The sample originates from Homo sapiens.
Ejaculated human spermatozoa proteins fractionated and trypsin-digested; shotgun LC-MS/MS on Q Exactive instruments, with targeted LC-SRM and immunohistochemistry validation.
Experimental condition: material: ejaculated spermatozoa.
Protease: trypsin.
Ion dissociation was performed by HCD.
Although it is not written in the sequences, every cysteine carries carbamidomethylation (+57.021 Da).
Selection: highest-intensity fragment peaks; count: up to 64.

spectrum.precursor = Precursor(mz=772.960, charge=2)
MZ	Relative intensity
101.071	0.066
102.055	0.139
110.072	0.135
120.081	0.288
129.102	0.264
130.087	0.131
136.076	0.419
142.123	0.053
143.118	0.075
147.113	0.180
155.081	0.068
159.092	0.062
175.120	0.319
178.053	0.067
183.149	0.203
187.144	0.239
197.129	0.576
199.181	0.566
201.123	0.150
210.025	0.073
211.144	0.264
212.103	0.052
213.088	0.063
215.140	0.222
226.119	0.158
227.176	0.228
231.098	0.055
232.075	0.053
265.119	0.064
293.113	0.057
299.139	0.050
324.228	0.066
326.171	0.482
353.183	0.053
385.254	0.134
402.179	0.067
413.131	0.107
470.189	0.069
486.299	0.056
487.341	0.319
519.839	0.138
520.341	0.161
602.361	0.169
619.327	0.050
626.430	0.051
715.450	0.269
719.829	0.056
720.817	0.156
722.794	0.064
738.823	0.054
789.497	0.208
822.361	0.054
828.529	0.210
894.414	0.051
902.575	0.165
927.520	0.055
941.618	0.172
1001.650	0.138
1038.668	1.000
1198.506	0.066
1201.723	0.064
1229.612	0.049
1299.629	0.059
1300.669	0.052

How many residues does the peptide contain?
It contains 13 residues.

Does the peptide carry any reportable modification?
The answer is yes: deamidation on N9.

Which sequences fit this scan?
1. LTEYPLIIN(+0.98)AIKR (99%)

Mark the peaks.
102.06 → immonium E
136.08 → immonium Y
175.12 → y1
183.15 → internal PL-CO
187.14 → a2
197.13 → b2-H2O
199.18 → internal LI-CO
211.14 → internal PL
213.09 → internal TE-H2O
215.14 → b2
227.18 → internal LI
231.10 → internal TE
265.12 → internal EY-CO
293.11 → internal EY
324.23 → internal PLI
326.17 → b3-H2O
487.34 → y4
519.84 → y9++
520.34 → y9++ isotope
602.36 → y5
715.45 → y6
828.53 → y7
941.62 → y8
1038.67 → y9
1201.72 → y10

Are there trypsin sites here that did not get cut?
1 left uncut: after K12.

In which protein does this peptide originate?
Probable C-mannosyltransferase DPY19L2 (DPY19L2, Q6NUT2), residues 178 to 190.

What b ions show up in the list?
b2.